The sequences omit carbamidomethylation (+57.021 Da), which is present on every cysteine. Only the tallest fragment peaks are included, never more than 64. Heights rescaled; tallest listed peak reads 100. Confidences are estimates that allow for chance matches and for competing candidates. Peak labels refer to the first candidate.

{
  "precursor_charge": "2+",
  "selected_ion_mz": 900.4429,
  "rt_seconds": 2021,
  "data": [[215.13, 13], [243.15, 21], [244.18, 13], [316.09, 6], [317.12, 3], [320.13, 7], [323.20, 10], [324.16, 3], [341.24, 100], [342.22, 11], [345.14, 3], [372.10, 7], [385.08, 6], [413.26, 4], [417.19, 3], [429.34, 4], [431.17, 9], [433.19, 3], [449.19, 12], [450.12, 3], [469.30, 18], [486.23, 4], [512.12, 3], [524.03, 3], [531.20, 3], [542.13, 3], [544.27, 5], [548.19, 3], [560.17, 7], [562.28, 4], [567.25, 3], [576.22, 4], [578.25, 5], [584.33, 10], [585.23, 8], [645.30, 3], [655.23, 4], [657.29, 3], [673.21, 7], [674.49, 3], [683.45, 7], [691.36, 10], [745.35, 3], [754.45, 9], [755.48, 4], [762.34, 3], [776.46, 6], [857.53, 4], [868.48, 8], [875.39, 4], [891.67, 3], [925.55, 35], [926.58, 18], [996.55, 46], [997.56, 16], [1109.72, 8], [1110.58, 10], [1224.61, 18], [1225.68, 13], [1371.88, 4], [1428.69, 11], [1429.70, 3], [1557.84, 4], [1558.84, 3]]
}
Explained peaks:
* 244.18 = y2
* 341.24 = y3
* 469.30 = y5
* 584.33 = y6
* 683.45 = y7
* 754.45 = y8
* 868.48 = y9
* 925.55 = y10
* 996.55 = y11
* 1109.72 = y12
* 1224.61 = y13
* 1428.69 = y15
* 1557.84 = y16
* 243.15 = b2
* 372.10 = b3
* 429.34 = b4
* 576.22 = b5
* 691.36 = b6
* 875.39 = b8
* 323.20 = y3-H2O
* 567.25 = y6-NH3
* 673.21 = b6-H2O
* 857.53 = b8-H2O
* 215.13 = a2
* 776.46 = a7
* 755.48 = y8 13C
* 926.58 = y10 13C
* 997.56 = y11 13C
* 1225.68 = y13 13C
* 1429.70 = y15 13C
* 1558.84 = y16 13C
Assignment: LEEGFDIAGNAVDGAPPK, 0.99
Mass error: -1.4 ppm; Share of listed intensity explained: 74%; Cleavages seen: 14 of 17; Neutral mass: 1798.871 Da; Order not shown by the fragments: L1-E2, G14-A15, P17-K18

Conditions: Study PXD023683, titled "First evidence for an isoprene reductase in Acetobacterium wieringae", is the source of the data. The sample: organism: enrichment culture (Acetobacterium wieringae and Comamonas sp.); material: cells; medium: H2/bicarbonate minimal medium; treatment: isoprene; time: 10 days. The peptides come from proteins digested with trypsin. Instrument = Orbitrap Fusion Lumos; fragmentation = HCD. Fragment masses are of low resolution, good to about 0.5 m/z.